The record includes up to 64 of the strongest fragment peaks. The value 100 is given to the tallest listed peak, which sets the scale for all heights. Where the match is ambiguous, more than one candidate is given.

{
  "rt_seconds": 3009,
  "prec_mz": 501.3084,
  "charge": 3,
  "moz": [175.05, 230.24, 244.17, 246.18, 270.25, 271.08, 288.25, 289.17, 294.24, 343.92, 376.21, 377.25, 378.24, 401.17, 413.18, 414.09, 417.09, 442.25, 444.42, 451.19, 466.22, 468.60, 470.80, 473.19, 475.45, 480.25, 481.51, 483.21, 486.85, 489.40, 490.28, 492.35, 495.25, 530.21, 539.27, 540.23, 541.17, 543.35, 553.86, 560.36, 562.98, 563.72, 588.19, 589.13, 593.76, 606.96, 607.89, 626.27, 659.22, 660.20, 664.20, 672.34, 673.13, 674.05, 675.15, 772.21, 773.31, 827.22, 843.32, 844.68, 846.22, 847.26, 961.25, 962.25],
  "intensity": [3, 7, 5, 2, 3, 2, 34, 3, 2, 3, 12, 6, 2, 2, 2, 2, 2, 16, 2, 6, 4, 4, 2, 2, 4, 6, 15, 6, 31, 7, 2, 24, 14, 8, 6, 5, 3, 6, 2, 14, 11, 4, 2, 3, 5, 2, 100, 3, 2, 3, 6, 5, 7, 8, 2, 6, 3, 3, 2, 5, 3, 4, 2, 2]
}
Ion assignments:
* 607.89 = b7++
* 288.25 = y2
* 486.85 = b5++
* 495.25 = parent-H2O+++
* 530.21 = y4
* 543.35 = b6++
* 175.05 = y1
ID: [+229.1629]-K[+229.1629]VNGDIEIR - 0.99
PTMs: a TMT 6/10/11-plex tag on the N-terminus and a TMT 6/10/11-plex tag on K1
Elemental formula: C60[13C]8H118N16[15N]2O19
Theoretical neutral mass: 1500.9030 Da
Share of listed intensity explained: 41%
Bonds covered: 4 of 8
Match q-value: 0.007
Protein: Synapsin-3 (Syn3, Q8JZP2)
Residues: 112-120
Measured neutral mass: 1500.903 Da
Order not fixed by the main ion series: K1-D5

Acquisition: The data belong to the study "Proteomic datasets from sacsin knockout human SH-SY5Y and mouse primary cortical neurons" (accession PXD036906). Material from Mus musculus was analysed. Cleavage enzyme: trypsin. Fragmentation | CID. Fragment tolerance: 0.5 m/z.